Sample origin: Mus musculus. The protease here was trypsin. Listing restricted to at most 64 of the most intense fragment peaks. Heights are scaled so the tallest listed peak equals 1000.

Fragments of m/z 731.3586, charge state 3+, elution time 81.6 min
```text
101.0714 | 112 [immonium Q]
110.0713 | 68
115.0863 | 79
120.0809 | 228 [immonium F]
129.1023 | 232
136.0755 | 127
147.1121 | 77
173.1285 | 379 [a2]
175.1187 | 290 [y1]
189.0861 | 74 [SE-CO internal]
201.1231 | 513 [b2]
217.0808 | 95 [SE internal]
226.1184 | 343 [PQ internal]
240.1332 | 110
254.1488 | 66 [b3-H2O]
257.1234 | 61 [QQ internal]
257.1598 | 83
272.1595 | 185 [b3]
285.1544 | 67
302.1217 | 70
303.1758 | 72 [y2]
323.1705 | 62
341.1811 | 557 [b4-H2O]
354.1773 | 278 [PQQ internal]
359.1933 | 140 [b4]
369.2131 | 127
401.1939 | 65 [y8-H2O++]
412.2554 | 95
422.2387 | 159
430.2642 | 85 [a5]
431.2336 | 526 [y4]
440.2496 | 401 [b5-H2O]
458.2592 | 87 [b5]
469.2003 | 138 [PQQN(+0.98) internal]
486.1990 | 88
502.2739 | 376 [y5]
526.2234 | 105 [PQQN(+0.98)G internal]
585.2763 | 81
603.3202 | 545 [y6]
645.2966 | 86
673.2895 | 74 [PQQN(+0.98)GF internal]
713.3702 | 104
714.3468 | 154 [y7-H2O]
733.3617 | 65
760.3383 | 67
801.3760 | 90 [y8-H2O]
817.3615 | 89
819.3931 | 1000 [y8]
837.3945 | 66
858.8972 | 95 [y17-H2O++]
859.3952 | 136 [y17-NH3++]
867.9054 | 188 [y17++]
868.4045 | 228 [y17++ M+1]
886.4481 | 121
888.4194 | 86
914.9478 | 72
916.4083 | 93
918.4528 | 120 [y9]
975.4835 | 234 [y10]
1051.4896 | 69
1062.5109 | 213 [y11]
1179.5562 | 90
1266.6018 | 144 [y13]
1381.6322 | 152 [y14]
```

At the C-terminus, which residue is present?
Arginine [R].

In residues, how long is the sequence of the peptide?
Its length is 22 residues.

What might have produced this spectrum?
1. SLASVPQQN(+0.98)GFSGVSETAGAQR (confidence 0.98)

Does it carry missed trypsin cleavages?
No missed sites.

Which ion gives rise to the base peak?
Peak at m/z 819.3931, assigned y8: the last 8 residues (SETAGAQR), charge 1+.

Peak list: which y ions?
y1, y2, y4, y5, y6, y8, y9, y10, y11, y13, y14 and y17.